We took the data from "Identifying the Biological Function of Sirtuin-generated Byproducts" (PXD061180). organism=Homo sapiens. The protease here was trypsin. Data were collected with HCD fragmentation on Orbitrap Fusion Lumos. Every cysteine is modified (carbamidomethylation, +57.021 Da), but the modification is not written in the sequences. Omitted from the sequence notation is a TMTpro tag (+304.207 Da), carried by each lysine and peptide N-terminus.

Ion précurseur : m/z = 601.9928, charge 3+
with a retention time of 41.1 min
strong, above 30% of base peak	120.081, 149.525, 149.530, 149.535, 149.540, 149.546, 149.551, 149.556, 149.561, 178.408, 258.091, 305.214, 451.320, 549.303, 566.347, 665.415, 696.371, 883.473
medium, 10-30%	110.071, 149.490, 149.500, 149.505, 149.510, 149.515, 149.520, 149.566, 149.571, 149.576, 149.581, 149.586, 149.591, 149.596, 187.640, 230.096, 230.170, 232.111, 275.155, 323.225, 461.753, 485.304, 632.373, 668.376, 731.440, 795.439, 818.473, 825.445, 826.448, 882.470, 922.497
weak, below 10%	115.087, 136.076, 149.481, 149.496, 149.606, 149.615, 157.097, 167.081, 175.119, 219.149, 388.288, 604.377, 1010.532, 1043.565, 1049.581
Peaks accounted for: {"120.08": "imm F", "305.21": "tag ion", "451.32": "y(1)", "461.75": "y(5)(2+)", "485.30": "b(2)-CH4SO", "549.30": "b(2)", "566.35": "y(2)", "632.37": "b(3)-CH4SO", "665.42": "y(3)", "668.38": "a(3)", "696.37": "b(3)", "731.44": "b(4)-CH4SO", "795.44": "b(4)", "818.47": "b(5)-CH4SO", "825.45": "y(4)", "826.45": "y(4) M+1", "882.47": "b(5)", "922.50": "y(5)"}
Call: PM[Oxidation]FVSPCVDK
Confidence: very high, 98%
Calculated monoisotopic mass: 1802.9556 Da; Precursor error: +0.5 ppm; Intensity explained: 39%; Bond coverage: 8 of 9; Source protein: Spliceosome associated factor 3, U4/U6 recycling protein (SART3, Q15020); Protein positions: 774-783; Measured neutral mass: 1802.957 Da; Residues the ladder does not order: P1-M2